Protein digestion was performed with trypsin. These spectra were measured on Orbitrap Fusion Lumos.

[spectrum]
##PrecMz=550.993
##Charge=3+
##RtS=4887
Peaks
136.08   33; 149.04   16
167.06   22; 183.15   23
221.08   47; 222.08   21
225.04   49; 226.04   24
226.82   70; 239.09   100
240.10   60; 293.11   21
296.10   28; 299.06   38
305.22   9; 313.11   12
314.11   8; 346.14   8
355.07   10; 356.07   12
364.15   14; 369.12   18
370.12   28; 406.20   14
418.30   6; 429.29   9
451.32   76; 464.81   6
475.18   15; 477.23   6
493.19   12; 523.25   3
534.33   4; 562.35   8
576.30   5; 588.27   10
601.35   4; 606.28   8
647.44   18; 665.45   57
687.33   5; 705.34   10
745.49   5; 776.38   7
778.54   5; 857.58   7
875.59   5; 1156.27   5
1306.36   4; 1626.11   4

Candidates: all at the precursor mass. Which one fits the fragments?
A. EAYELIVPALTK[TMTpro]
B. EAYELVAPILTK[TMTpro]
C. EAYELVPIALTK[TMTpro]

Pick B, EAYELVAPILTK[TMTpro].

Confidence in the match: 0.98
Interpreted peaks:
mz,ion
136.08,imm(Y)
305.22,intact tag
346.14,b3-H2O
364.15,b3
406.20,internal YEL
429.29,y5-H2O²⁺
451.32,y1
464.81,y6-H2O²⁺
475.18,b4-H2O
477.23,internal AYEL
493.19,b4
588.27,b5-H2O
606.28,b5
647.44,y3-H2O
665.45,y3
687.33,b6-H2O
705.34,b6
776.38,b7
778.54,y4
857.58,y5-H2O
875.59,y5